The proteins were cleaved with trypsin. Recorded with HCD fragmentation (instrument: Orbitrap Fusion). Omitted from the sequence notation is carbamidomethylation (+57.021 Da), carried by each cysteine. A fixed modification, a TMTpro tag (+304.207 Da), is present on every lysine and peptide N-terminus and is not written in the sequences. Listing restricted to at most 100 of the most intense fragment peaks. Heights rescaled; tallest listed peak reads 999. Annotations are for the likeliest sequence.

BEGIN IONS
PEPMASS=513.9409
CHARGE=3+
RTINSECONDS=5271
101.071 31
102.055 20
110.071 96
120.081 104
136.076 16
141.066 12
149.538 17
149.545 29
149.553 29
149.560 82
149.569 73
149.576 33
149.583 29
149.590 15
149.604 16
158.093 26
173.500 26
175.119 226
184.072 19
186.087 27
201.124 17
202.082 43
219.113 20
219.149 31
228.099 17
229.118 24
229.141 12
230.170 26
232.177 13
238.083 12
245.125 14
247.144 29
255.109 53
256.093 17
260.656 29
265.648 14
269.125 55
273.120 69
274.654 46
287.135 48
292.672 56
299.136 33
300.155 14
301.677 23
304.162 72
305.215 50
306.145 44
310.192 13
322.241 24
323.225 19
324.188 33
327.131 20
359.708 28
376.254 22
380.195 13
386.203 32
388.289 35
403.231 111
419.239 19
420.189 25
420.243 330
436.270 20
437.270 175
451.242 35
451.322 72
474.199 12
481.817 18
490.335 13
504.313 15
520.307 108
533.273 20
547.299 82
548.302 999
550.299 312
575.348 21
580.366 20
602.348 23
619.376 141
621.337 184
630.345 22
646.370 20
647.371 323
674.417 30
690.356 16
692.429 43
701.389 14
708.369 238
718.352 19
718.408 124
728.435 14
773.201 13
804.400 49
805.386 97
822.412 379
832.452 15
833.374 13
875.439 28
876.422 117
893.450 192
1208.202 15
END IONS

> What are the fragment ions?
- y1, 175.119
- y2, 304.162
- y3, 403.231
- y4, 550.299
- y5, 621.337
- y6, 708.369
- y7, 822.412
- y8, 893.450
- b1, 420.243
- b2, 548.302
- b3, 647.371
- b4, 718.408
- b5, 832.452
- y1-NH3, 158.093
- y2-NH3, 287.135
- y3-NH3, 386.203
- y4-NH3, 533.273
- y6-H2O, 690.356
- y7-H2O, 804.400
- y7-NH3, 805.386
- y8-H2O, 875.439
- y8-NH3, 876.422
- b3-NH3, 630.345
- a2, 520.307
- a3, 619.376
- internal NS-H2O, 184.072
- internal AN, 186.087
- internal VE-CO, 201.124
- internal NS, 202.082
- internal AF, 219.113
- internal FV-CO, 219.149
- internal VE, 229.118
- internal FV, 247.144
- internal ANS-H2O, 255.109
- internal ANS, 273.120
- internal SAF, 306.145
- internal NSAF, 420.189
- imm. Q, 101.071
- imm. E, 102.055
- imm. F, 120.081
- intact tag, 305.215

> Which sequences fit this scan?
* DQVANSAFVER (99%)